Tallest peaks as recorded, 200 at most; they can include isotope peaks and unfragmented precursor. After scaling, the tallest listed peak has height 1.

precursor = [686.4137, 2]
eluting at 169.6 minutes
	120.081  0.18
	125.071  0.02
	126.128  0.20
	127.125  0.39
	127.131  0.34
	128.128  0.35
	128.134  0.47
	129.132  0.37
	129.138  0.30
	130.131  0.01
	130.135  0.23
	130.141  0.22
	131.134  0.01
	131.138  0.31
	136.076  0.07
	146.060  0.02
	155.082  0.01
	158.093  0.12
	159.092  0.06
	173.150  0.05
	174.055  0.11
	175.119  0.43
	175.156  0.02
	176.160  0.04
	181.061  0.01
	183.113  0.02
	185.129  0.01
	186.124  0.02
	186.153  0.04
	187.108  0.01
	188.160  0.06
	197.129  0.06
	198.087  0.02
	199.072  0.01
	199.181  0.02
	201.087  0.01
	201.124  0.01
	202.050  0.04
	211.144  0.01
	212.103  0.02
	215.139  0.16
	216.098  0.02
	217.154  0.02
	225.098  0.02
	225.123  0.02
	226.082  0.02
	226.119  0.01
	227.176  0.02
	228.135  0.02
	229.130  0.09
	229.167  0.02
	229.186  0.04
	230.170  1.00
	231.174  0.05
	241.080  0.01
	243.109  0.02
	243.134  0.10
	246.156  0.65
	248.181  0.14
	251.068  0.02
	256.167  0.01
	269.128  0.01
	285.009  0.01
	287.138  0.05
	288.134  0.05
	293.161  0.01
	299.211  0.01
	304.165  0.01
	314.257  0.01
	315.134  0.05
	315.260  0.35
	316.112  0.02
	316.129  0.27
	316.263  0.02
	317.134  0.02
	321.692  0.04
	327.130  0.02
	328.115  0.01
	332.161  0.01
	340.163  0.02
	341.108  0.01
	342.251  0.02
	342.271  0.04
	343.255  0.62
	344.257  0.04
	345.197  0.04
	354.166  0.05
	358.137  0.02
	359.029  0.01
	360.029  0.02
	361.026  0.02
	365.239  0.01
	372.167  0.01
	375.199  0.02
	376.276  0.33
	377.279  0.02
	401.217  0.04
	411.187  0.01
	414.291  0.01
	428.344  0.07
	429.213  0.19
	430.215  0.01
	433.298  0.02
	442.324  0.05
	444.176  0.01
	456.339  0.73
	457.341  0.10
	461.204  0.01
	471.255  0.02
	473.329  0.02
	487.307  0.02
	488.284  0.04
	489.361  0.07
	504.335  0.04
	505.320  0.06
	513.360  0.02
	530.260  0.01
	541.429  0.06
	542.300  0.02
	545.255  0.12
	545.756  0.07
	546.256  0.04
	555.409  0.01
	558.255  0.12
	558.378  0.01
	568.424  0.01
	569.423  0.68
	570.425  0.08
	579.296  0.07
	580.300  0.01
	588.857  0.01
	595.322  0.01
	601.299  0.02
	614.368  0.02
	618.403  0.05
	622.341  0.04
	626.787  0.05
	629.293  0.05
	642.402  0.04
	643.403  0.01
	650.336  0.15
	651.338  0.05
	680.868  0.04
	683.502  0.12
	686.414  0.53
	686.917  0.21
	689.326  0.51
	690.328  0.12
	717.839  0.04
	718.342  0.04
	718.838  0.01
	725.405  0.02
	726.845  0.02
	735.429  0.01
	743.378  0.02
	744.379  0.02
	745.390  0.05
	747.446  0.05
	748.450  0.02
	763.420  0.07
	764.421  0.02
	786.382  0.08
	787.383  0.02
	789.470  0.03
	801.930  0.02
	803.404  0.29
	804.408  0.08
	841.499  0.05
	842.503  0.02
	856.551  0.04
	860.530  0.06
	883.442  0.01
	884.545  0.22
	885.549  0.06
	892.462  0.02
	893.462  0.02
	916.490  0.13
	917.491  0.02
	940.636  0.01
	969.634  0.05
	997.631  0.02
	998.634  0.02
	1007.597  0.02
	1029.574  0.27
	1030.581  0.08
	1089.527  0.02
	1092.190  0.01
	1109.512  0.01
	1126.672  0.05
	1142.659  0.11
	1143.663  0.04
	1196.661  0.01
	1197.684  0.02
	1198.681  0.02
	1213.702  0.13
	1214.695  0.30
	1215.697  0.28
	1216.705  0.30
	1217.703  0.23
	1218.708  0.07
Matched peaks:
y1 175.12
y2 246.16
y3 375.20
y4 488.28
y6 803.40
y7 916.49
y8 1029.57
b1 343.26
b2 456.34
b3 569.42
b5 884.55
b6 997.63
b7 1126.67
y1-NH3 158.09
y2-NH3 229.13
y4-NH3 471.26
y5-NH3 689.33
y6-NH3 786.38
a1 315.26
a2 428.34
a3 541.43
a5 856.55
a6 969.63
precursor(2+) 686.41
internal-LL-CO 199.18
internal-EA 201.09
internal-LP 211.14
internal-LE-CO 215.14
internal-LE-H2O 225.12
internal-LL 227.18
internal-LE 243.13
internal-PW[Dioxidation]-CO 288.13
internal-W[Dioxidation]L-CO 304.17
internal-PW[Dioxidation] 316.13
internal-W[Dioxidation]L 332.16
internal-LPW[Dioxidation] 429.21
internal-W[Dioxidation]LE 461.20
internal-LLPW[Dioxidation] 542.30
internal-PW[Dioxidation]LE 558.26
internal-PW[Dioxidation]LEA 629.29
imm. W 159.09
intact tag 230.17
reporter ion 126.13
reporter ion 127.13
reporter ion 127.13
reporter ion 128.13
reporter ion 128.13
reporter ion 129.13
reporter ion 129.14
reporter ion 130.13
reporter ion 130.14
reporter ion 130.14
reporter ion 131.13
reporter ion 131.14
intact tag iso1 231.17
a1 iso1 316.26
internal-PW[Dioxidation] iso1 317.13
b1 iso1 344.26
internal-LPW[Dioxidation] iso1 430.22
b2 iso1 457.34
b3 iso1 570.43
precursor(2+) iso1 686.92
y5-NH3 iso1 690.33
y6-NH3 iso1 787.38
y6 iso1 804.41
b5 iso1 885.55
y7 iso1 917.49
b6 iso1 998.63
y8 iso1 1030.58
Peptide call: [TMT6plex]-LLLPW[Dioxidation]LEAR
Estimated confidence: 0.90
Mods: a TMT 6/10/11-plex tag on the N-terminus and dioxidation on W5; Monoisotopic mass: 1370.8125 Da; Precursor mass error: +0.3 ppm; Cleavages seen: 7 of 8; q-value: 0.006; Organism: Homo sapiens

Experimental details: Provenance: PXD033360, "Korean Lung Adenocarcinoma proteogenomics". The sample comes from Homo sapiens. The protease here was trypsin. Mass spectrometer Q Exactive, fragmentation HCD.